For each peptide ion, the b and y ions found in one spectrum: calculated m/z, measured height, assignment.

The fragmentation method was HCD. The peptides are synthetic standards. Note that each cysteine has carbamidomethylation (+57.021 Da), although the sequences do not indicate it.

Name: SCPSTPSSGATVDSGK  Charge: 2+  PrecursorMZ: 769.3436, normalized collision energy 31
{248.070, 37} = b2
{291.166, 4} = y3
{406.193, 5} = y4
{503.246, 6} = y11 2+
{553.770, 7} = y12 2+
{645.812, 33} = y14 2+
{734.368, 7} = y8
{821.400, 7} = y9
{1005.485, 100} = y11
{1106.532, 13} = y12
{1193.564, 14} = y13
{1290.617, 30} = y14

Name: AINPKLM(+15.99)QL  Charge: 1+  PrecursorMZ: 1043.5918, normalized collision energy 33
{185.128, 7} = b2
{260.160, 5} = y2
{299.171, 18} = b3
{396.224, 6} = b4
{407.196, 9} = y3
{520.280, 6} = y4
{524.319, 18} = b5
{637.403, 80} = b6
{648.375, 9} = y5
{745.428, 100} = y6
{784.439, 22} = b7
{859.471, 16} = y7
{912.497, 14} = b8

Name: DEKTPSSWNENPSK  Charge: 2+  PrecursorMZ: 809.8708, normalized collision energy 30
{147.113, 4} = y1
{234.145, 3} = y2
{245.077, 7} = b2
{331.198, 25} = y3
{373.172, 24} = b3
{445.241, 11} = y4
{474.219, 65} = b4
{571.272, 1} = b5
{573.265, 8} = y10 2+
{574.283, 5} = y5
{623.789, 6} = y11 2+
{658.304, 1} = b6
{687.836, 16} = y12 2+
{688.326, 15} = y6
{745.336, 1} = b7
{752.357, 10} = y13 2+
{874.405, 5} = y7
{931.416, 1} = b8
{961.437, 6} = y8
{1045.458, 1} = b9
{1048.469, 6} = y9
{1145.522, 100} = y10
{1174.501, 2} = b10
{1246.570, 20} = y11
{1288.544, 3} = b11
{1374.665, 1} = y12

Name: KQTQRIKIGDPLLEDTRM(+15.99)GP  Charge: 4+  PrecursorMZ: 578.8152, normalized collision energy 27
{116.071, 9} = y1
{173.092, 5} = y2
{257.161, 1} = b2
{289.142, 1} = y5 2+
{320.127, 2} = y3
{346.655, 3} = y6 2+
{390.231, 4} = b10 3+
{411.177, 5} = y7 2+
{422.582, 12} = b11 3+
{442.277, 1} = b7 2+
{460.277, 41} = b12 3+
{467.719, 14} = y8 2+
{476.229, 5} = y4
{497.972, 28} = b13 3+
{498.819, 2} = b8 2+
{527.330, 1} = b9 2+
{540.986, 10} = b14 3+
{572.787, 2} = y10 2+
{577.276, 18} = y5
{584.844, 18} = b10 2+
{613.011, 1} = b16 3+
{633.370, 18} = b11 2+
{642.368, 1} = b5
{665.044, 5} = b17 3+
{689.912, 100} = b12 2+
{692.303, 38} = y6
{714.056, 5} = b18 3+
{728.720, 1} = y19 3+
{733.063, 7} = b19 3+
{746.454, 24} = b13 2+
{755.452, 3} = b6
{810.975, 3} = b14 2+
{821.346, 48} = y7
{868.489, 3} = b15 2+
{934.430, 21} = y8
{1144.567, 1} = y10
{1168.680, 1} = b10

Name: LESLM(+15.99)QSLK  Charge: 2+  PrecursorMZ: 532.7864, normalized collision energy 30
{147.113, 7} = y1
{243.134, 49} = b2
{260.197, 3} = y2
{311.665, 1} = y5 2+
{330.166, 7} = b3
{347.229, 7} = y3
{368.207, 2} = y6 2+
{411.723, 2} = y7 2+
{475.287, 9} = y4
{622.323, 19} = y5
{735.407, 10} = y6
{822.439, 100} = y7
{951.482, 27} = y8

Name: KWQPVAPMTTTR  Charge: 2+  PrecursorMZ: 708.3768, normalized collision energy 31
{175.119, 3} = y1
{315.182, 5} = b2
{353.681, 1} = y6 2+
{389.200, 1} = y7 2+
{443.240, 18} = b3
{487.260, 4} = y9 2+
{639.361, 1} = b5
{644.329, 1} = y11 2+
{706.355, 16} = y6
{710.398, 2} = b6
{777.392, 10} = y7
{876.461, 6} = y8
{973.514, 100} = y9
{1101.572, 20} = y10
{1287.651, 7} = y11

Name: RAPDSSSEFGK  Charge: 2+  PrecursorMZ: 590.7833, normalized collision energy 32
{147.113, 41} = y1
{204.134, 73} = y2
{228.146, 6} = b2
{351.203, 53} = y3
{440.225, 39} = b4
{527.257, 4} = b5
{567.277, 6} = y5
{614.289, 10} = b6
{701.321, 14} = b7
{741.341, 18} = y7
{830.364, 100} = b8
{953.421, 8} = y9
{977.432, 32} = b9
{1024.458, 6} = y10
{1034.454, 38} = b10

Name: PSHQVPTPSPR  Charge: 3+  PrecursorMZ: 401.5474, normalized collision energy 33
{175.119, 10} = y1
{185.092, 3} = b2
{225.608, 17} = b4 2+
{228.632, 14} = y4 2+
{272.172, 12} = y2
{275.143, 8} = b5 2+
{322.151, 11} = b3
{323.669, 4} = b6 2+
{327.682, 3} = y6 2+
{359.204, 11} = y3
{450.210, 36} = b4
{456.257, 100} = y4
{549.278, 25} = b5
{557.304, 10} = y5
{654.357, 34} = y6

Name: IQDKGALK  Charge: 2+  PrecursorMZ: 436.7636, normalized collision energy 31
{147.113, 100} = y1
{242.150, 30} = b2
{260.197, 20} = y2
{357.177, 12} = b3
{516.350, 13} = y5
{631.377, 54} = y6

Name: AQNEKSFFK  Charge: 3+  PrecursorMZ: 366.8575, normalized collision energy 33
{147.113, 100} = y1
{200.103, 18} = b2
{221.128, 2} = y3 2+
{294.181, 81} = y2
{314.146, 4} = b3
{328.692, 5} = y5 2+
{441.250, 29} = y3
{450.235, 6} = y7 2+
{528.282, 74} = y4
{656.377, 36} = y5
{658.315, 3} = b6
{785.419, 19} = y6
{899.462, 3} = y7

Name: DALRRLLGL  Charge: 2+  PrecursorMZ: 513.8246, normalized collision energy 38
{132.102, 15} = y1
{187.071, 10} = b2
{189.123, 30} = y2
{300.155, 1} = b3
{302.207, 3} = y3
{306.682, 12} = b5 2+
{363.224, 5} = b6 2+
{364.250, 4} = y6 2+
{419.767, 5} = b7 2+
{420.793, 3} = y7 2+
{448.277, 4} = b8 2+
{456.311, 100} = y8 2+
{571.393, 9} = y5
{612.358, 1} = b5
{727.494, 1} = y6